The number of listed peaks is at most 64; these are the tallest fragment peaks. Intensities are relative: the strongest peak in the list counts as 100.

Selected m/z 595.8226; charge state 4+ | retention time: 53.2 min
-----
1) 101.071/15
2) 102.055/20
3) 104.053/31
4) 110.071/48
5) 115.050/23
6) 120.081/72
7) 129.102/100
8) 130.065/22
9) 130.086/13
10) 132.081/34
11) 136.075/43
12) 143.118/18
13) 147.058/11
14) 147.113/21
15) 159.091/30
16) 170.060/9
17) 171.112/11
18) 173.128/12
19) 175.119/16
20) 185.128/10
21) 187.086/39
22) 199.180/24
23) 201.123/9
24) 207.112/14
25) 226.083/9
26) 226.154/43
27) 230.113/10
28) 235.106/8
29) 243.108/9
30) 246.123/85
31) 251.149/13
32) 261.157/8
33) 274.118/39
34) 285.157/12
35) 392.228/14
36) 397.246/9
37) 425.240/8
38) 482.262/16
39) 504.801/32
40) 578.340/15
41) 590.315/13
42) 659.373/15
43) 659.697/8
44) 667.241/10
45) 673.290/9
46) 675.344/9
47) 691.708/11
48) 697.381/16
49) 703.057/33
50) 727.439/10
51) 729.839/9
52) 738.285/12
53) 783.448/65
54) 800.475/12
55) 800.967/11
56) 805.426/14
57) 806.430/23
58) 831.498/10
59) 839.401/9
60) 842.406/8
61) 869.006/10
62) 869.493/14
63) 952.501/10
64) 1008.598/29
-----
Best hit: SWNQQHFALLFPKPQRPGTK (fairly confident, 90%)
Modified residues: none
Formula: C111H166N32O27
Theoretical neutral mass: 2379.2600 Da
Share of listed intensity explained: 47%
Cleavages seen: 7 of 19
Source protein: Cylicin-2 (CYLC2, Q14093)
Species: Homo sapiens
Precursor neutral mass: 2379.261 Da
Order taken from the database: S1-W2, N3-Q5, F7-L10, P12-K13, P14-T19
Annotation:
- 129.102: y1-H2O+
- 246.123: a2+
- 120.081: imm. F
- 783.448: y7+
- 110.071: imm. H
- 274.118: b2+
- 703.057: y18+++
- 504.801: y9++
- 159.091: imm. W
- 1008.598: y9+
- 147.113: y1+
- 101.071: imm. Q
- 578.340: y10++
- 392.228: y7++
- 130.086: y1-NH3+
- 800.475: y14++
- 869.006: y15++

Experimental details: Sample: Homo sapiens. Experimental condition: material: ejaculated spermatozoa. The protease used was trypsin. Fragmentation mode: HCD.